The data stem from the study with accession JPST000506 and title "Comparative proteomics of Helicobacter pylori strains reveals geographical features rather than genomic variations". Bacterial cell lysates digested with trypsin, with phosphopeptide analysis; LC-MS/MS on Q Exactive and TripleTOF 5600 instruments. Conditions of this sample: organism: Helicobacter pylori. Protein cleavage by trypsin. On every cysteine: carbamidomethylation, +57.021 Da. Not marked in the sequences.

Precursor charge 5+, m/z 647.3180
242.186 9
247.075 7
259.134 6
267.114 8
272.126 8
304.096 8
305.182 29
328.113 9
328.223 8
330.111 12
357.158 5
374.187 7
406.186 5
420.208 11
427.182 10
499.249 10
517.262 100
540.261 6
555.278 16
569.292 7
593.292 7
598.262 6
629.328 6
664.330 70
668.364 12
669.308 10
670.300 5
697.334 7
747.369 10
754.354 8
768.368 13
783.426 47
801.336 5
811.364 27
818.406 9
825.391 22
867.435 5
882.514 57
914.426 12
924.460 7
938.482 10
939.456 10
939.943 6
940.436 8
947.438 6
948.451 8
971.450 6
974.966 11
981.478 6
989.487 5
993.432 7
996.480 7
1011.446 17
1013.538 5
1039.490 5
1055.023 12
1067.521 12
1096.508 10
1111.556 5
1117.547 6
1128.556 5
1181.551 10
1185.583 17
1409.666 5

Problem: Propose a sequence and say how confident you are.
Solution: TLLKPDDVMDGVASMIHEVGIEAM[+15.9949]FPDGTK (prob. 99%)

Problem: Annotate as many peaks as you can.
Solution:
ion	m/z
internal LK	242.19
internal MD	247.08
y5^2	259.13
internal DGV	272.13
internal MDG	304.10
y3	305.18
internal PDD	328.11
b3	328.22
y7-64^2	374.19
y7^2	406.19
y4	420.21
internal PDDV	427.18
y5-18	499.25
y5	517.26
b11^2	593.29
y6	664.33
y7-64	747.37
b7	783.43
y7	811.36
y8-64	818.41
y18^2	974.97
y9-18	993.43
y9	1011.45
b9	1013.54
b20^2	1055.02
b21^2	1111.56
y11-64	1117.55
b10	1128.56
y11	1181.55
b11	1185.58
y13	1409.67

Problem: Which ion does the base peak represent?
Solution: At m/z 517.262 the ion is y5, which denotes the last 5 residues (PDGTK), charge 1+.